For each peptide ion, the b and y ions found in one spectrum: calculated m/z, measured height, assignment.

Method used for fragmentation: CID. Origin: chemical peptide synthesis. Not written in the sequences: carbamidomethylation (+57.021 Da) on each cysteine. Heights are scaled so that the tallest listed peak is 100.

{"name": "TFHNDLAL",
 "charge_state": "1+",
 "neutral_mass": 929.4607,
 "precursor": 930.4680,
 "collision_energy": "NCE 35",
 "masses": [799.373, 728.336, 682.352, 615.252, 386.182, 500.225, 829.420],
 "heights": [100, 62, 41, 16, 5, 4, 2],
 "ann": ["b7", "b6", "y6", "b5", "b3", "b4", "y7"]}

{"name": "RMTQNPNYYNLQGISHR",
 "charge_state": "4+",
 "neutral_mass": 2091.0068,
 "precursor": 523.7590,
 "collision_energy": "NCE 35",
 "masses": [487.913, 731.365, 631.298, 512.294, 544.286, 503.232, 517.255, 682.839, 625.817, 316.153, 788.387, 389.197, 399.210, 405.733, 417.547, 421.701, 462.754, 569.315, 259.131, 288.149, 285.161, 308.839, 364.679],
 "heights": [100, 34, 24, 14, 14, 11, 11, 11, 10, 7, 6, 3, 3, 3, 3, 3, 3, 3, 2, 2, 1, 1, 1],
 "ann": ["y12³⁺", "y12²⁺", "b5", "y4", "y9²⁺", "b8²⁺", "b4", "y11²⁺", "y10²⁺", "b5²⁺", "y13²⁺", "b3", "y3", "y7²⁺", "y10³⁺", "b7²⁺", "y8²⁺", "y5", "b4²⁺", "b2", "y5²⁺", "y8³⁺", "b6²⁺"]}

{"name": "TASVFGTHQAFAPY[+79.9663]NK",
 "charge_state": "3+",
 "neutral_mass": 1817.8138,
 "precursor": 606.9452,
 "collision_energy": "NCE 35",
 "masses": [823.872, 730.822, 601.238, 657.287, 672.275, 780.356, 574.280, 500.746, 819.344, 658.325, 336.641, 301.123, 410.175, 578.253, 260.124, 359.193, 465.227, 506.261, 563.282, 628.777, 859.390, 1000.485, 1147.553, 173.092, 509.723, 801.389, 890.381, 1218.590],
 "heights": [100, 53, 20, 14, 13, 13, 12, 9, 8, 7, 6, 5, 3, 3, 2, 2, 2, 2, 2, 2, 2, 2, 2, 1, 1, 1, 1, 1],
 "ann": ["y14²⁺", "y12²⁺", "y4", "y11²⁺", "y5", "y13²⁺", "b11²⁺", "b10²⁺", "y6", "b13²⁺", "y5²⁺", "y4²⁺", "y6²⁺", "y9²⁺", "b3", "b4", "b9²⁺", "b5", "b6", "y10²⁺", "y15²⁺", "b10", "b11", "b2", "y8²⁺", "b8", "y7", "b12"]}

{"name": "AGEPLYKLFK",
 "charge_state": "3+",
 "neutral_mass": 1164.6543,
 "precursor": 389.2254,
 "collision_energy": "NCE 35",
 "masses": [547.816, 454.784, 519.305, 510.282, 129.066, 380.205, 147.113, 258.108, 407.265, 294.181, 349.715, 535.360, 698.424, 908.560],
 "heights": [100, 43, 36, 35, 10, 7, 3, 3, 2, 1, 1, 1, 1, 1],
 "ann": ["y9²⁺", "y7²⁺", "y8²⁺", "b9²⁺", "b2", "b7²⁺", "y1", "b3", "y3", "y2", "y5²⁺", "y4", "y5", "y7"]}

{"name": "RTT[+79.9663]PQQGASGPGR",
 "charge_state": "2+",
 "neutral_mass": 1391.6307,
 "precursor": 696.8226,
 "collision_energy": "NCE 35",
 "masses": [954.475, 601.305, 439.170, 664.281, 258.156, 386.215, 473.247, 729.364, 792.340, 920.399, 329.193, 544.284, 618.772],
 "heights": [100, 6, 5, 5, 3, 3, 3, 3, 3, 3, 1, 1, 1],
 "ann": ["y10", "y7", "b3", "b5", "b2", "y4", "y5", "y8", "b6", "b8", "y3", "y6", "y12²⁺"]}

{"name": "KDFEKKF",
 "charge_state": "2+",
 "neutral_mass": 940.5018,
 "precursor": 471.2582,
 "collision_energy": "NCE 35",
 "masses": [388.719, 813.414, 648.335, 422.276, 698.387, 294.181, 520.240, 776.430, 166.086, 407.211, 244.129, 391.198],
 "heights": [100, 45, 43, 23, 21, 19, 17, 13, 11, 9, 6, 4],
 "ann": ["b6²⁺", "y6", "b5", "y3", "y5", "y2", "b4", "b6", "y1", "y6²⁺", "b2", "b3"]}

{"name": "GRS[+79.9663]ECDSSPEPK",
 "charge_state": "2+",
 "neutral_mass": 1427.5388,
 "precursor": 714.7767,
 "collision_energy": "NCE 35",
 "masses": [644.325, 244.166, 1185.388, 785.228, 470.261, 670.201, 1048.425, 557.293, 959.292, 919.383, 608.215, 510.171, 593.198, 641.724, 214.130, 528.676, 1282.441, 1215.424, 381.128, 872.260, 1056.345, 480.150, 524.716, 686.266, 759.352, 373.208],
 "heights": [100, 85, 81, 76, 43, 28, 20, 16, 16, 15, 8, 7, 7, 7, 5, 5, 5, 4, 3, 3, 3, 2, 2, 2, 2, 1],
 "ann": ["y6", "y2", "b10", "b6", "y4", "b5", "y9", "y5", "b8", "y8", "y10²⁺", "b4", "b10²⁺", "b11²⁺", "b2", "b9²⁺", "b11", "y10", "b3", "b7", "b9", "b8²⁺", "y9²⁺", "y11²⁺", "y7", "y3"]}

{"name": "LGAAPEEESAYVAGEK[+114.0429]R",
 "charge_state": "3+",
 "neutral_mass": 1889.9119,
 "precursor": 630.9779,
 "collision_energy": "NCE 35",
 "masses": [789.873, 860.910, 603.321, 889.421, 674.358, 825.392, 313.187, 1118.500, 242.150, 955.437, 773.426, 337.683, 417.257, 546.299, 612.304, 387.217, 676.826, 741.347, 1217.568, 468.749, 539.282, 547.783, 936.490],
 "heights": [100, 24, 22, 21, 14, 12, 11, 8, 6, 6, 4, 3, 3, 3, 3, 2, 2, 2, 2, 1, 1, 1, 1],
 "ann": ["y13²⁺", "y15²⁺", "y4", "y16²⁺", "y5", "y14²⁺", "b4", "b11", "b3", "b10", "y6", "y5²⁺", "y2", "y3", "y10²⁺", "y6²⁺", "y11²⁺", "y12²⁺", "b12", "y7²⁺", "b6", "y9²⁺", "y7"]}